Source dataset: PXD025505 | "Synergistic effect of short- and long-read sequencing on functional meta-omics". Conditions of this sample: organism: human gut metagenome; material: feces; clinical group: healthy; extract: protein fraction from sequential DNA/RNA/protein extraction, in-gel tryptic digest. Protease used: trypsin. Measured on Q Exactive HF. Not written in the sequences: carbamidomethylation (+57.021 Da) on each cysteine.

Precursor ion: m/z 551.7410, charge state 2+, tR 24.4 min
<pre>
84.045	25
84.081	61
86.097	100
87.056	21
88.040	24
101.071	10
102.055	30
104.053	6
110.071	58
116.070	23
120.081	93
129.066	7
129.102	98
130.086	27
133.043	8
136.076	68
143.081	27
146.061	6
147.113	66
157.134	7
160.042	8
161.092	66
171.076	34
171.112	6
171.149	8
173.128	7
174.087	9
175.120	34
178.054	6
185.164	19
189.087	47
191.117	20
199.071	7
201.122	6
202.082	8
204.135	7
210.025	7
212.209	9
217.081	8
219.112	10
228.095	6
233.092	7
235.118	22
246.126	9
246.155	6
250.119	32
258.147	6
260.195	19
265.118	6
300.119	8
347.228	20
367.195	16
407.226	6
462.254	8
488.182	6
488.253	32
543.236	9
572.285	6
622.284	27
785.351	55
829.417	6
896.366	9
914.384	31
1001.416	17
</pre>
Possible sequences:
1) TSEYCDSLK 0.99
Mods: only the fixed ones
Calculated monoisotopic mass: 1101.4648 Da
Error: +2.4 ppm
Cleavages seen: 8 of 8
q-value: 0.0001
Peak annotations: E-H2O immonium (84.045), K-NH3 immonium (84.081), L/I immonium (86.097), D immonium (88.040), E immonium (102.055), y1-H2O (129.102), y1-NH3 (130.086), C(cam) immonium (133.043), Y immonium (136.076), y1 (147.113), a2 (161.092), b2-H2O (171.076), int. SL-CO (173.128), b2 (189.087), int. SE-H2O (199.071), int. SL (201.122), int. SE (217.081), y2 (260.195), b3-H2O (300.119), y3 (347.228), y4 (462.254), parent-NH3 2+ (543.236), y5 (622.284), y6 (785.351), y7-H2O (896.366), y7 (914.384), y8 (1001.416)